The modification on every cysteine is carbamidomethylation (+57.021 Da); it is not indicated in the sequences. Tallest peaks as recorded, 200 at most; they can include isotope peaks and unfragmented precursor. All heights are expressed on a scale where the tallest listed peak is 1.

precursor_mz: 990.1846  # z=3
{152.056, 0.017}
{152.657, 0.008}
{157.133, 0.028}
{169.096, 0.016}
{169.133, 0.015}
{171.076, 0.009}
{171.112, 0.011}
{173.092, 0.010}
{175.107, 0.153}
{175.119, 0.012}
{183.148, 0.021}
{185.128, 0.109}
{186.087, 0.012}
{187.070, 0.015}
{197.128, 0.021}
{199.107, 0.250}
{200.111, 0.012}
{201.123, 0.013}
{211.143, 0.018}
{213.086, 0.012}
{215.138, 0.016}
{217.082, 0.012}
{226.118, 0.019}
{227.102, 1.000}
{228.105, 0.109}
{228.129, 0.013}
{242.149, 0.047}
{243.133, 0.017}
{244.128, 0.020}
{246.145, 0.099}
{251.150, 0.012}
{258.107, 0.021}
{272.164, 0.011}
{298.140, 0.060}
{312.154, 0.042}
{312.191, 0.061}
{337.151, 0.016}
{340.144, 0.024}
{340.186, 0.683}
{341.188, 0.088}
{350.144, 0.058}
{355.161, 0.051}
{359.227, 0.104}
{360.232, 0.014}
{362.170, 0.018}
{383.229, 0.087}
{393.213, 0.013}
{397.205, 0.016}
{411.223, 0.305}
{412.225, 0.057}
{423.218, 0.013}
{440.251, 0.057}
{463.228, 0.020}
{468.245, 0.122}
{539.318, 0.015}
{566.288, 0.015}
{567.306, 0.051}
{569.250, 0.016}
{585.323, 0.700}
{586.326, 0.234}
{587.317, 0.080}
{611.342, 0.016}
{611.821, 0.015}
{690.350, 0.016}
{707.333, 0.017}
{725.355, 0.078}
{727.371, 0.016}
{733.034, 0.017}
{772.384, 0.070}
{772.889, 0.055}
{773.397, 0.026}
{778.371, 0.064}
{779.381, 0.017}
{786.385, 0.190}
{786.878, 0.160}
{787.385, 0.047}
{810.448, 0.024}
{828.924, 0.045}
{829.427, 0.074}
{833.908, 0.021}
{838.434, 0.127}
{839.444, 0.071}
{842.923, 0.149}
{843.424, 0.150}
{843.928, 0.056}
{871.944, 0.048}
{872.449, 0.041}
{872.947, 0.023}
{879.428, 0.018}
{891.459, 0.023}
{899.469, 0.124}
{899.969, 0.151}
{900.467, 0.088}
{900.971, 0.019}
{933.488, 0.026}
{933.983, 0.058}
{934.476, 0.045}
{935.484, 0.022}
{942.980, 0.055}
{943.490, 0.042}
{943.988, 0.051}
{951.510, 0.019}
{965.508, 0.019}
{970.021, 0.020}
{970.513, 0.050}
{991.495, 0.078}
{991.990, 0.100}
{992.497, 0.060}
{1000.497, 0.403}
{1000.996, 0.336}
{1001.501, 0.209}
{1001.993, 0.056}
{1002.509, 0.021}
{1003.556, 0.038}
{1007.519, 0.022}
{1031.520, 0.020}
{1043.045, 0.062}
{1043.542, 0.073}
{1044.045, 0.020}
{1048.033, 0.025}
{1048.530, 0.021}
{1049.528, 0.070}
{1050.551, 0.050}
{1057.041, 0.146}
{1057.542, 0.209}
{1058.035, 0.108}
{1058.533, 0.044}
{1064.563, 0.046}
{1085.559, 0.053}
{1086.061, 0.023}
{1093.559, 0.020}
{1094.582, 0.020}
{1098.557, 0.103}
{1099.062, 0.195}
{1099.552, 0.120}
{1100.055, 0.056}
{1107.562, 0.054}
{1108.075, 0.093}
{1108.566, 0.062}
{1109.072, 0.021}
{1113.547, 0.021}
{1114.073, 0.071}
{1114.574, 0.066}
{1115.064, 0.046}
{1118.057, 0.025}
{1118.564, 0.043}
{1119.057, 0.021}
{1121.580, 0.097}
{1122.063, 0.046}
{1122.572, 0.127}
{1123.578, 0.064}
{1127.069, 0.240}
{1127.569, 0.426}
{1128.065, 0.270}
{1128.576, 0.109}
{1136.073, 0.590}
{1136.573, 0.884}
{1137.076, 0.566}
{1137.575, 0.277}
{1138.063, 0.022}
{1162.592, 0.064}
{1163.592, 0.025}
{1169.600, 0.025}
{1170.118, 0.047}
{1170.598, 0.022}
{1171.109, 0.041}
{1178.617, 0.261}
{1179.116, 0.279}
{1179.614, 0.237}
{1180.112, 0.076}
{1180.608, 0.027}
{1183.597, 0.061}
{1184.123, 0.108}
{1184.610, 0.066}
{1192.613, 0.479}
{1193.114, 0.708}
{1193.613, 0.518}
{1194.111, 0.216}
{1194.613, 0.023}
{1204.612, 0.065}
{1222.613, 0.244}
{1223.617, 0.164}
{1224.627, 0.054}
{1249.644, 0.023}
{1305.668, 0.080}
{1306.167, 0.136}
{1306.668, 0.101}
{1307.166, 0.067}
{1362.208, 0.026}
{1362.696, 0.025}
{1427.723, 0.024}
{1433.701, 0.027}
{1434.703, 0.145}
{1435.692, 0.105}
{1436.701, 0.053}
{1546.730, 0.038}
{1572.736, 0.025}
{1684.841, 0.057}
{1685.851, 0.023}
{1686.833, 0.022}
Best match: AGEPVDRLPWTPDHILSDLTGIPELAGV (prob. 99%)
Modifications: none
Intensity explained: 75%
Bonds covered: 21 of 27
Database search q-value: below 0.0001
Species: Ruegeria pomeroyi
Neutral mass: 2967.532 Da
Residues the ladder does not order: A1-E3, V5-D6, P12-D13, P23-E24, G27-V28
Peak identities: 157.13 int(LA-CO), 169.13 int(PV-CO), 171.11 int(GI), 175.11 y2, 183.15 int(LP-CO), 185.13 int(LA), 187.07 int(GE), 197.13 int(PV), 199.11 int(TP), 200.11 int(TP) iso1, 201.12 int(LS), 211.14 int(LP), 213.09 int(PD), 215.14 int(LT), 227.10 int(EP), 228.11 int(EP) iso1, 242.15 int(LAG), 243.13 int(EL), 246.15 y3, 251.15 int(HI), 258.11 b3, 312.15 int(PVD), 337.15 b4-H2O, 340.19 int(IPE), 341.19 int(IPE) iso1, 350.14 int(PDH), 355.16 b4, 359.23 y4, 360.23 y4 iso1, 397.21 int(GIPE), 411.22 int(PELA), 412.23 int(PELA) iso1, 463.23 int(PDHI), 468.25 b9^2+, 567.31 y6-H2O, 569.25 b6, 585.32 y6, 586.33 y6 iso1, 611.82 b11^2+, 725.36 b7, 786.39 b14^2+, 810.45 a8, 833.91 b15-H2O^2+, 838.43 b8, 839.44 b8 iso1, 842.92 b15^2+, 843.42 b15^2+ iso1, 843.93 b15^2+ iso2, 899.47 b16^2+, 899.97 b16^2+ iso1, 900.47 b16^2+ iso2, 900.97 b16^2+ iso3, 933.98 b17-H2O^2+, 942.98 b17^2+, 943.49 b17^2+ iso1, 943.99 b17^2+ iso2, 1000.50 b18^2+, 1001.00 b18^2+ iso1, 1001.50 b18^2+ iso2, 1048.03 b19-H2O^2+, 1048.53 b19-H2O^2+ iso1, 1057.04 b19^2+, 1057.54 b19^2+ iso1, 1058.04 b19^2+ iso2, 1058.53 b19^2+ iso3, 1098.56 b20-H2O^2+, 1099.06 b20-NH3^2+, 1107.56 b20^2+, 1121.58 b10, 1127.07 b21-H2O^2+, 1127.57 b21-NH3^2+, 1128.07 b21-NH3^2+ iso1, 1128.58 b21-NH3^2+ iso2, 1136.07 b21^2+, 1136.57 b21^2+ iso1, 1137.08 b21^2+ iso2, 1137.58 b21^2+ iso3, 1183.60 b22-H2O^2+, 1192.61 b22^2+, 1193.11 b22^2+ iso1, 1193.61 b22^2+ iso2, 1194.11 b22^2+ iso3, 1204.61 b11-H2O, 1222.61 b11, 1223.62 b11 iso1, 1224.63 b11 iso2, 1249.64 y23-NH3^2+, 1305.67 b24^2+, 1306.17 b24^2+ iso1, 1306.67 b24^2+ iso2, 1307.17 b24^2+ iso3, 1362.21 b25^2+, 1434.70 b13, 1684.84 b15, 1685.85 b15 iso1

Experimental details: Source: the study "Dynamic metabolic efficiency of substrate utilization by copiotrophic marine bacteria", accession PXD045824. Species in the dataset: Alteromonas macleodii and Ruegeria pomeroyi DSS-3. The proteins had been digested by trypsin. Instrument for these spectra: Orbitrap Fusion.